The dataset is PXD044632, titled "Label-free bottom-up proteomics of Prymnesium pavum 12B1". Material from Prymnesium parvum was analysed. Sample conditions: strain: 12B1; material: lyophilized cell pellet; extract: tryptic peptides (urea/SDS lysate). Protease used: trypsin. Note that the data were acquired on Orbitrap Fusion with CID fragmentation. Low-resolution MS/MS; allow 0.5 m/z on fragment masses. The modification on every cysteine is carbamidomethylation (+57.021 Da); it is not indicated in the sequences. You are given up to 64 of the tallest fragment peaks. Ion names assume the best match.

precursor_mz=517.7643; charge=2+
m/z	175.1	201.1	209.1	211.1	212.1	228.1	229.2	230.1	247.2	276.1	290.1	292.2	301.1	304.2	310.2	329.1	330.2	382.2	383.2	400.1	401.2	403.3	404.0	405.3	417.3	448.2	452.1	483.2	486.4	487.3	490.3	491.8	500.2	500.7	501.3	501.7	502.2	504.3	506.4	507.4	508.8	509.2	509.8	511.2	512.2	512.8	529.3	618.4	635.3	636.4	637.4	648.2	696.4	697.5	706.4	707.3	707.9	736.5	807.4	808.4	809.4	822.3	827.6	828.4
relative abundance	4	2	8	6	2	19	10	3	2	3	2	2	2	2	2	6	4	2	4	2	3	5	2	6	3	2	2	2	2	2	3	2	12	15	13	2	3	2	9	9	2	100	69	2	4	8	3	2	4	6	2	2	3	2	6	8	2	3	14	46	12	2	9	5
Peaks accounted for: y(1) +R at 175.1 | y(4) +PAY at 506.4 | y(5) +E at 635.3 | y(6) +A at 706.4 | y(7) +T at 807.4 | b(2) +VQ at 228.1 | b(3) +T at 329.1 | b(5) +AE at 529.3 | b(2)-NH3 at 211.1 | b(4)-H2O at 382.2 | b(4)-NH3 at 383.2 | b(5)-H2O at 511.2 | b(5)-NH3 at 512.2 | a(5) at 501.3
Best match: VQTAEPAYR
Conf.: 0.99
Lower-ranked matches: n/a
Mods: none | Elemental formula: C45H71N13O15 | Precursor error: -5.0 ppm | Share of listed intensity explained: 19% | Backbone bonds with an ion: 5 of 8 | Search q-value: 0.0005 | Residues the ladder does not order: V1-Q2, P6-Y8